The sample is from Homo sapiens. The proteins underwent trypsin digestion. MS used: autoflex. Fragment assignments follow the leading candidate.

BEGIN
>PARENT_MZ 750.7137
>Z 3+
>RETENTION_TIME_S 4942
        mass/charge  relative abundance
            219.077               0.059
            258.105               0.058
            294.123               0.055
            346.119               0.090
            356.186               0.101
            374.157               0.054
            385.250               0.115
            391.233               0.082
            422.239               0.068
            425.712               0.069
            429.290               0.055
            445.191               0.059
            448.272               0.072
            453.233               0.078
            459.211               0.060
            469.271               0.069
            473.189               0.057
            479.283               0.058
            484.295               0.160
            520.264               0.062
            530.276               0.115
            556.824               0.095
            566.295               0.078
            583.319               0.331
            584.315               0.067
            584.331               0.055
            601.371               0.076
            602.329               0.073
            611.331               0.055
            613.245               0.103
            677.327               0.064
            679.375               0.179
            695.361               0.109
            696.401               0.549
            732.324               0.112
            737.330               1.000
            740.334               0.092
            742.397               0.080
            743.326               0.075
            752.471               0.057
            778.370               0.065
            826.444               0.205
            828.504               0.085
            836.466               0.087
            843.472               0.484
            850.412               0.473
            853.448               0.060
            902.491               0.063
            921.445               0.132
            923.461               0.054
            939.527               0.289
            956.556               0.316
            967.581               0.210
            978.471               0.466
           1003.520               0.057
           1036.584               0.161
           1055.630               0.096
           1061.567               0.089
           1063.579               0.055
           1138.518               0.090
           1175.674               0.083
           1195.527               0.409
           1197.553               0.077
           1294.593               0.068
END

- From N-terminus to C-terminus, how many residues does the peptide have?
  The peptide is 20 residues long.

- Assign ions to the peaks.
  {"391.233": "y3 +MLK", "737.330": "y6 +GC(+57.02)E", "850.412": "y7 +I", "425.712": "y7++", "921.445": "y8 +A", "978.471": "y9 +G", "1138.518": "y10 +C(+57.02)", "1195.527": "y11 +G", "1294.593": "y12 +V", "356.186": "b3 +LQN", "469.271": "b4 +L", "583.319": "b5 +N", "696.401": "b6 +I", "843.472": "b7 +F", "956.556": "b8 +L", "1055.630": "b9 +V", "566.295": "b5-NH3", "679.375": "b6-NH3", "826.444": "b7-NH3", "939.527": "b8-NH3", "346.119": "internal-GC(+57.02)GA"}

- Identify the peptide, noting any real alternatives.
  1) LQNLNIFLVGC(+57.02)GAIGC(+57.02)EMLK, probability 99%

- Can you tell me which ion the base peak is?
  It is y6 at m/z 737.330: the last 6 residues (GCEMLK), charge 1+.

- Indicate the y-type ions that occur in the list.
  y3, y6, y7, y8, y9, y10, y11 and y12.

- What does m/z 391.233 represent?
  Peak at m/z 391.233, assigned y3: the last 3 residues (MLK), charge 1+.

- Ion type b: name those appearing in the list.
  b3, b4, b5, b6, b7, b8 and b9.